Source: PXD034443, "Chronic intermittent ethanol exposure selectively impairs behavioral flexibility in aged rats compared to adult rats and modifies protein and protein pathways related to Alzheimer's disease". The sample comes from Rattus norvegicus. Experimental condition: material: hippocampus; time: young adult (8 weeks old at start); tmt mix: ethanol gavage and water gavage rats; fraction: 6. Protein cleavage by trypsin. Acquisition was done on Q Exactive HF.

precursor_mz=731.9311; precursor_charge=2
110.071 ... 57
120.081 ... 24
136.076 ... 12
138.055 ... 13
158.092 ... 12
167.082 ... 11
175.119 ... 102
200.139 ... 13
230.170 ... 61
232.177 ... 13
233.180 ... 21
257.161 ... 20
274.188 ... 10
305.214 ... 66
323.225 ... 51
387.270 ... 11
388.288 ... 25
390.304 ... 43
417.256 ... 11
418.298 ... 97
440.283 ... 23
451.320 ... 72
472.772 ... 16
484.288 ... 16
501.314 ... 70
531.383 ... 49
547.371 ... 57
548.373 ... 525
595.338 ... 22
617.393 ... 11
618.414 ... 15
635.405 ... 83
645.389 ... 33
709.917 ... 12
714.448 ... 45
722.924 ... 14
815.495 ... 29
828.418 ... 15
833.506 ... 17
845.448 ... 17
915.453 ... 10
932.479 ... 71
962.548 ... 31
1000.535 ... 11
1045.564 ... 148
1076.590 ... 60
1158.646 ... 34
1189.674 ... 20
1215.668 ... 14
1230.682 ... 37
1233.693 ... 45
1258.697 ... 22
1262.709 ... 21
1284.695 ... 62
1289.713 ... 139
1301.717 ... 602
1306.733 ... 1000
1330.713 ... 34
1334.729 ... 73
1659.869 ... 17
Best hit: (tmtpro)-IISNTENLVR (99%)
Monoisotopic mass: 1461.8476 Da; Error: +0.0 ppm; Backbone bonds with an ion: 8 of 9; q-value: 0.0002; Order not fixed by the main ion series: N4-T5
Marked peaks:
175.119: y1
274.188: y2
387.270: y3
501.314: y4
845.448: y7
932.479: y8
1045.564: y9
418.298: b1
531.383: b2
618.414: b3
833.506: b5
962.548: b6
1076.590: b7
1189.674: b8
158.092: y1-NH3
257.161: y2-NH3
484.288: y4-NH3
828.418: y7-NH3
915.453: y8-NH3
714.448: b4-H2O
815.495: b5-H2O
390.304: a1
722.924: parent-H2O²⁺
305.214: whole tag